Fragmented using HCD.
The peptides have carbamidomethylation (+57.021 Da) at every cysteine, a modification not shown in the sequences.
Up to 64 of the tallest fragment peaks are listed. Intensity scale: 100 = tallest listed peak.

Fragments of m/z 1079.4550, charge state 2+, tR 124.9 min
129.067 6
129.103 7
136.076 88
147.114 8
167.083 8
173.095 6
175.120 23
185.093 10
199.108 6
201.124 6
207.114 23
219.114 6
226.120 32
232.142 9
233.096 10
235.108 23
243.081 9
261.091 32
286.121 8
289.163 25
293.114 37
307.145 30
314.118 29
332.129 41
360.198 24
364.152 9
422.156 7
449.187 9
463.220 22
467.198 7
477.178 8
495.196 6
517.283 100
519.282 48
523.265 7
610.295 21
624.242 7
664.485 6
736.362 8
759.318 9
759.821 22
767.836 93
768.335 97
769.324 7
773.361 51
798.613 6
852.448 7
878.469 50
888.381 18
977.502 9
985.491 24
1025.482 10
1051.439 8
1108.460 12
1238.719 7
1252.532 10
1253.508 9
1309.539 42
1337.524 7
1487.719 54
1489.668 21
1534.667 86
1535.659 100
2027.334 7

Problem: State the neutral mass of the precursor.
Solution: Mass (neutral) 2156.895 Da, computed as (m/z − 1.00728) × 2.

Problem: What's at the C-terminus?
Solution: Arginine, R.

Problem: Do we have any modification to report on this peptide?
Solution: Yes, this peptide has deamidation on Q1.

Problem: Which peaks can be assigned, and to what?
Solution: 1535.659 y15 isotope; 768.335 y15(2+) isotope; 767.836 y15(2+); 136.076 imm(Y); 1534.667 y15; 773.361 y7; 1309.539 y13; 332.129 b3; 293.114 internal YE; 226.120 internal PQ; 261.091 b2; 314.118 b3-H2O; 289.163 y3; 360.198 y4; 175.120 y1; 207.114 internal AY-CO; 235.108 internal AY; 610.295 y6; 888.381 y8; 1108.460 y10; 1252.532 y12; 233.096 a2; 232.142 y2; 364.152 internal AYE; 243.081 b2-H2O; 759.318 y15-NH3(2+); 477.178 b4-H2O; 1051.439 y9; 624.242 b5; 523.265 y5; 467.198 a4; 129.067 internal AG; 495.196 b4

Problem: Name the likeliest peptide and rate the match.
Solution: Q[Deamidated]MAYEPQGGSGYDYSYAGGR (firm)

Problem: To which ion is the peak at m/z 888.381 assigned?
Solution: What appears at m/z 888.381 is y8, namely the last 8 residues (DYSYAGGR), charge 1+.

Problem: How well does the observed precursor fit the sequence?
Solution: theoretical_mz=1079.4446; error=+9.7 ppm.

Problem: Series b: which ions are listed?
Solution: b2, b3, b4 and b5.

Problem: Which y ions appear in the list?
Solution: y1, y2, y3, y4, y5, y6, y7, y8, y9, y10, y12, y13 and y15.